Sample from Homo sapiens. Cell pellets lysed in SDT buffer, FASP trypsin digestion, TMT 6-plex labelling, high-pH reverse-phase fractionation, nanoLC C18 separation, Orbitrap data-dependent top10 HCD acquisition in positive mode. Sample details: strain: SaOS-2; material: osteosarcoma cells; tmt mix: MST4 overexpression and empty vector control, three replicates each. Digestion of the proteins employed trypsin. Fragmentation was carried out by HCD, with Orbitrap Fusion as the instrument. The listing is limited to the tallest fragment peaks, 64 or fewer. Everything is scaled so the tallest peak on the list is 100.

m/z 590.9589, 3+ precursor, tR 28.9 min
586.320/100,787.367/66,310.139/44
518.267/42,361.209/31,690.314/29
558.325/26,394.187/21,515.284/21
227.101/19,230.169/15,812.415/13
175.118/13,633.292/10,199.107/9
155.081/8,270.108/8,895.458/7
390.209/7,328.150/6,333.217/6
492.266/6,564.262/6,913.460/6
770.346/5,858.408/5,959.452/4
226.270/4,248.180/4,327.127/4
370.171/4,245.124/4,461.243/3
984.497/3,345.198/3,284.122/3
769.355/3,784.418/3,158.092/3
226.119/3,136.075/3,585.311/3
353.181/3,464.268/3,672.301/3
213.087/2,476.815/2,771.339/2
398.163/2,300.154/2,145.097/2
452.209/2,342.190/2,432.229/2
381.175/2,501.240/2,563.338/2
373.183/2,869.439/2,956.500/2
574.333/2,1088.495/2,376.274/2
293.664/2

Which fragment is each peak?
b4 586.320
y9 787.367
internal PET-H2O 310.139
y6 518.267
b1 361.209
y8 690.314
a4 558.325
y9^2 394.187
b3 515.284
internal PE 227.101
cleaved tag 230.169
b6 812.415
y1 175.118
y7 633.292
internal PE-CO 199.107
internal PG 155.081
internal PGD 270.108
b7-H2O 895.458
y4 390.209
internal PET 328.150
a1 333.217
b7 913.460
y9-NH3 770.346
y10 858.408
y11 959.452
internal PGDG 327.127
y2-NH3 245.124
y5 461.243
b8 984.497
y9-H2O 769.355
a6 784.418
y1-NH3 158.092
internal PGA 226.119
y8-H2O 672.301
internal PGDGA 398.163
internal PGAPE 452.209
y6-NH3 501.240
y4-NH3 373.183
a8 956.500
y12 1088.495

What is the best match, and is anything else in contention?
[+229.1629]-MPGAPETAPGDGAGASR
Est. probability: 99%

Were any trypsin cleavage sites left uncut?
Missed sites: 0.

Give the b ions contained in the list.
b1, b3, b4, b6, b7 and b8.

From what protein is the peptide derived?
Rho-associated protein kinase 2 (ROCK2, O75116), residues 10 to 26.